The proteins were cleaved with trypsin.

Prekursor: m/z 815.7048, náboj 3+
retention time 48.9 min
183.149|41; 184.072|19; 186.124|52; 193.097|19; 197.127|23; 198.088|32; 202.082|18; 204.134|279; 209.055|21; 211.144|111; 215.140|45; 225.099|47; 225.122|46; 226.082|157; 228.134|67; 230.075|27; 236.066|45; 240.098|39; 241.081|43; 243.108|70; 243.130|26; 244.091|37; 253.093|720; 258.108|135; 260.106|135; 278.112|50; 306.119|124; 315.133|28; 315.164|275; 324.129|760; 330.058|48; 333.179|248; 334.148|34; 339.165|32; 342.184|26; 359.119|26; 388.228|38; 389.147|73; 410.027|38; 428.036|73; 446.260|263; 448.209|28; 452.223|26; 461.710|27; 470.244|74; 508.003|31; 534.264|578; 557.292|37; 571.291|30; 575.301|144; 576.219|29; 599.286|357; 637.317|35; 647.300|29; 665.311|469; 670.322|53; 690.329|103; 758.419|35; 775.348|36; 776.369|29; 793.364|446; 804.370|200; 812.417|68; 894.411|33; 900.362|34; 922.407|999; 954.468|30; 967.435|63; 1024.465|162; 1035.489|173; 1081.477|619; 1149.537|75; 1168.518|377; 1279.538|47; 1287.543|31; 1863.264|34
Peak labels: 204.134 is y2 +GK, 333.179 is y3 +E, 446.260 is y4 +I, 575.301 is y5 +E, 690.329 is y6 +D, 804.370 is y7 +N, 967.435 is y8 +Y, 1024.465 is y9 +G, 1081.477 is y10 +G, 1168.518 is y11 +S, 253.093 is b2 +DH, 324.129 is b3 +A, 534.264 is b5 +PL, 665.311 is b6 +M, 793.364 is b7 +Q, 922.407 is b8 +E, 461.710 is b8^2, 1035.489 is b9 +I, 1149.537 is b10 +N, 186.124 is y2-18, 315.164 is y3-18, 557.292 is y5-18, 1279.538 is y12-17, 306.119 is b3-18, 647.300 is b6-18, 775.348 is b7-18, 225.099 is a2, 894.411 is a8, 183.149 is internal PL-28, 184.072 is internal SGG-18, 202.082 is internal SGG, 211.144 is internal PL, 228.134 is internal IN, 230.075 is internal ND, 240.098 is internal QE-18, 243.108 is internal NQ, 258.108 is internal QE, 260.106 is internal MQ, 278.112 is internal YN, 342.184 is internal PLM, 359.119 is internal NDE, 389.147 is internal MQE, 470.244 is internal PLMQ, 599.286 is internal PLMQE
Ranking:
1. DHAPLMQEINQSGGYNDEIEGK - 0.99
Modifications: none
Elemental formula: C102H157N29O39S
Calculated monoisotopic mass: 2444.0914 Da
Precursor error: +0.5 ppm
Cleavages seen: 18 of 21
Precursor neutral mass: 2444.093 Da
Order not fixed by the main ion series: D1-H2, P4-L5, G21-K22